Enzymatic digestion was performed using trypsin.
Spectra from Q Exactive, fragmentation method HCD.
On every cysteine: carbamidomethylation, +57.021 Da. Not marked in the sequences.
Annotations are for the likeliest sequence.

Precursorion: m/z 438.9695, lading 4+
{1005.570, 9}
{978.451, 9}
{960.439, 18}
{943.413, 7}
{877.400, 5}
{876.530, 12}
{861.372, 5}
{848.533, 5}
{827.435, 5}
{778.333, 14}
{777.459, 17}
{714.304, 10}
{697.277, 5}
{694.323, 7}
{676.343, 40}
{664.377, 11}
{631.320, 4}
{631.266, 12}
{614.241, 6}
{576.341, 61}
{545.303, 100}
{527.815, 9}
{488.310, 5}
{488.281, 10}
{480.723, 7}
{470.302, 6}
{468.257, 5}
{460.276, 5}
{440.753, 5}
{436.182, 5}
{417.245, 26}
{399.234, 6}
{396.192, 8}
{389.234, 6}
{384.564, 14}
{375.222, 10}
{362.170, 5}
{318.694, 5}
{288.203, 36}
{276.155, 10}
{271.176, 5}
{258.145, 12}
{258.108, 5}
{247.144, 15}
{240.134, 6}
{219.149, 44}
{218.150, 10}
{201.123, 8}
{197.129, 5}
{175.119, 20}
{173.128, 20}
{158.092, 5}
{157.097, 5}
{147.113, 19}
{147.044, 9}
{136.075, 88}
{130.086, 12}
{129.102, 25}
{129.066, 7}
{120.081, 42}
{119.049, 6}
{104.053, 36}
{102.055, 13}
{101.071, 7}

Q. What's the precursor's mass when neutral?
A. The neutral mass is 1751.849 Da, from (m/z − 1.00728) × 4.

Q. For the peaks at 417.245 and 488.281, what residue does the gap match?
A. The gap is 71.036, which matches alanine (A), residue mass 71.037.

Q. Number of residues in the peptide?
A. The peptide is 16 residues long.

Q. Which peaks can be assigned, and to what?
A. 175.119 is y(1); 288.203 is y(2); 417.245 is y(3); 488.281 is y(4); 545.303 is y(5); 676.343 is y(6); 247.144 is b(2); 362.170 is b(3); 877.400 is b(8); 978.451 is b(9); 158.092 is y(1)-NH3; 271.176 is y(2)-NH3; 399.234 is y(3)-H2O; 960.439 is b(9)-H2O; 480.723 is b(9)-H2O²⁺; 219.149 is a(2); 101.071 is int(GA-CO); 129.066 is int(GA); 173.128 is int(TV-CO); 201.123 is int(TV); 240.134 is int(KE-H2O); 258.108 is int(GAE); 258.145 is int(KE); 102.055 is imm E; 104.053 is imm M; 120.081 is imm F

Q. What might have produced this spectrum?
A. VFDKESNGTVMGAELR
Assignment confidence: 99%
Lower-ranked matches: none

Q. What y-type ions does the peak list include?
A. y1, y2, y3, y4, y5 and y6.

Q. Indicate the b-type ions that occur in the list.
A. b2, b3, b8 and b9.

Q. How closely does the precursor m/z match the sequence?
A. Calc. m/z 438.9701, error -1.3 ppm.

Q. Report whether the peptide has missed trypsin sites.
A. Missed cleavages: 1; C-terminal to K4.